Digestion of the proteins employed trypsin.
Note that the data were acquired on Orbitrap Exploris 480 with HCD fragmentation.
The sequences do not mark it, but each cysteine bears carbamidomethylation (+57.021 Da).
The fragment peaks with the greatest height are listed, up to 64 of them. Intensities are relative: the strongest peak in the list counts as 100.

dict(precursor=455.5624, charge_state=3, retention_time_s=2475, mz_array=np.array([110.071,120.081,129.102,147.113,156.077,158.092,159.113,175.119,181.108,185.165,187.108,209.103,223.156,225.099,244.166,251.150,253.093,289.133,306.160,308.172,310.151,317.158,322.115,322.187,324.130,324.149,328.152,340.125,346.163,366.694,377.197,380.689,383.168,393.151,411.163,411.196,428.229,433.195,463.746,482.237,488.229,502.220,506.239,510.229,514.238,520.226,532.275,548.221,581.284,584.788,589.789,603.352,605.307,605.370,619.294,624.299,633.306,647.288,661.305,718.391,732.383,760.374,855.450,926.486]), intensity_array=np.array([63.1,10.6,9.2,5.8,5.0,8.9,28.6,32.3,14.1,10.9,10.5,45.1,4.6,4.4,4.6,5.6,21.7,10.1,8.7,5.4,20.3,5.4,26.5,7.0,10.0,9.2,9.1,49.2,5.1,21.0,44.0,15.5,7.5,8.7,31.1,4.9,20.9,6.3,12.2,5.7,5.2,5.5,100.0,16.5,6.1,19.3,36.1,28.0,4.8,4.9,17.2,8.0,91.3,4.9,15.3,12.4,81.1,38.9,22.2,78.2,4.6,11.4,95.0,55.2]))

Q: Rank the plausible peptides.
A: VSDHAHLVEAMR
Reliability: 99%
Alternatives: nothing close

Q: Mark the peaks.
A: {"110.071": "imm(H)", "158.092": "y1-NH3", "159.113": "a2", "175.119": "y1", "181.108": "int(HA-CO)", "187.108": "b2", "209.103": "int(HA)", "223.156": "int(HL-CO)", "225.099": "int(DH-CO)", "251.150": "int(HL)", "253.093": "int(DH)", "289.133": "y2-NH3", "306.160": "y2", "322.115": "int(SDH-H2O)", "322.187": "int(AHL)", "324.130": "int(DHA)", "324.149": "b6++", "340.125": "int(SDH)", "346.163": "int(HAH)", "377.197": "y3", "380.689": "b7++", "411.163": "int(SDHA)", "428.229": "y7++", "463.746": "y8++", "482.237": "a5", "488.229": "y4-H2O", "506.239": "y4", "510.229": "b5", "532.275": "y9++", "589.789": "y10++", "605.307": "y5", "619.294": "a6", "624.299": "y11-H2O++", "633.306": "y11++", "647.288": "b6", "718.391": "y6", "732.383": "a7", "760.374": "b7", "855.450": "y7", "926.486": "y8"}

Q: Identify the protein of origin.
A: Chemotaxis protein (GQ588_03170, A0A857DFY5), residues 62 to 73.

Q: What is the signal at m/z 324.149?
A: For m/z 324.149, the assignment is b6++: the first 6 residues (VSDHAH), charge 2+.